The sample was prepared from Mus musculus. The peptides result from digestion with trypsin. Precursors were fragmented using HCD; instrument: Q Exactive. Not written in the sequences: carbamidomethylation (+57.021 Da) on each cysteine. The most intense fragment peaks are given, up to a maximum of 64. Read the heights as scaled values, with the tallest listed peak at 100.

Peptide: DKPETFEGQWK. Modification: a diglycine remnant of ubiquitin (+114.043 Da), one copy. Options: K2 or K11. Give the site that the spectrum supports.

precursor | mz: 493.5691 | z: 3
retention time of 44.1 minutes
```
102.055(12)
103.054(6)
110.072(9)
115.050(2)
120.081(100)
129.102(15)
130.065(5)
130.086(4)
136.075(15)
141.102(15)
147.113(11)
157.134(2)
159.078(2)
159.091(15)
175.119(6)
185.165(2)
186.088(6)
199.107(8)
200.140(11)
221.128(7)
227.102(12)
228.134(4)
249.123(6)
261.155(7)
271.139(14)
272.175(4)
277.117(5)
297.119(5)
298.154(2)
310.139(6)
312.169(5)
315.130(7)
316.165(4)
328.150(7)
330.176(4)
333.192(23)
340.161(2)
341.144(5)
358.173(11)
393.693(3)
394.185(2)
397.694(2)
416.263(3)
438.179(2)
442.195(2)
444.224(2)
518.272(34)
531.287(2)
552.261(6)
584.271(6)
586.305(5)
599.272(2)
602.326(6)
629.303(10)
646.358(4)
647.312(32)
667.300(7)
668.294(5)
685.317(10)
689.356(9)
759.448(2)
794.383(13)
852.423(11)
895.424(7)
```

Localization to K2 is in line with y2 at 333.192, y4 at 518.272 and y5 at 647.312; localization to K11 is not. K2 carries the modification: DK[+114.0429]PETFEGQWK.

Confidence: confident
Explained peaks:
* 102.06 = imm(E)
* 120.08 = imm(F)
* 129.10 = y1-H2O
* 130.09 = y1-NH3
* 147.11 = y1
* 159.09 = imm(W)
* 186.09 = int. GQ
* 199.11 = int. PE-CO
* 221.13 = int. TF-CO
* 227.10 = int. PE
* 249.12 = int. TF
* 277.12 = int. FE
* 297.12 = int. EGQ-H2O
* 310.14 = int. PET-H2O
* 315.13 = int. EGQ
* 316.17 = y2-NH3
* 328.15 = int. PET
* 330.18 = a2
* 333.19 = y2
* 340.16 = b2-H2O
* 341.14 = b2-NH3
* 358.17 = b2
* 397.69 = y6^2+
* 444.22 = y3-NH3
* 518.27 = y4
* 552.26 = y9-H2O^2+
* 584.27 = b4
* 629.30 = y5-H2O
* 647.31 = y5
* 667.30 = b5-H2O
* 668.29 = b5-NH3
* 685.32 = b5
* 794.38 = y6
* 895.42 = y7